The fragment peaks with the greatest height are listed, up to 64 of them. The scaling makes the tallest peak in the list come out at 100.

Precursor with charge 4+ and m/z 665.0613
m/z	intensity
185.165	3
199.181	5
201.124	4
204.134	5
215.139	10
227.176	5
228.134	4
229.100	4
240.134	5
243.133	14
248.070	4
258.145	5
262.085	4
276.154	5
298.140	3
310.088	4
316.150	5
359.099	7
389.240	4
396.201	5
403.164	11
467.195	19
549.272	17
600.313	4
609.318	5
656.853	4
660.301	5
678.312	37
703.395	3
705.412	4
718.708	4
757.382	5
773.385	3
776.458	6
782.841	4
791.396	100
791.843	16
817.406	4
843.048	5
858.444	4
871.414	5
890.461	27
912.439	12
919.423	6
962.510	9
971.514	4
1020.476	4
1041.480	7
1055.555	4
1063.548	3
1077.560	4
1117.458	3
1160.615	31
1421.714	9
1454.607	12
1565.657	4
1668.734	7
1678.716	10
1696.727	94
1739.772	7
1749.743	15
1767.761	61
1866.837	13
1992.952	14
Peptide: IEEKEEDEDVHTQNAVIEC(cam)LEK
Certainty: 0.99
Next best: -
Modifications: carbamidomethylation on C19
Elemental formula: C110H177N29O45S
Theoretical neutral mass: 2656.2174 Da
Explained intensity: 67%
Protein: Golgi apparatus protein 1 (NEMVEDRAFT_v1g81294, A7RHA9)
Species: Nematostella vectensis
Stretches of unproven order: I1-E2, E3-D9, V10-T12, E21-K22
Peak identities: a2 215.139, b2 243.133, y2-H2O 258.145, y2 276.154, y3 389.240, y6^2+ 396.201, IEC(cam) internal 403.164, y4 549.272, y5-H2O 660.301, y5 678.312, y6-H2O 773.385, b13-H2O^2+ 782.841, y6 791.396, b13^2+ 791.843, y7 890.461, b9 1117.458, b12 1454.607, b13-NH3 1565.657, a14 1668.734, b14-H2O 1678.716, b14 1696.727, a15 1739.772, b15-H2O 1749.743, b15 1767.761, b16 1866.837

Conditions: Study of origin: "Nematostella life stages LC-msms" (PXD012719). The sample is from Nematostella vectensis. The proteins underwent trypsin digestion. Recorded on Q Exactive. The software merged each recognised isotope cluster into one peak at charge 1.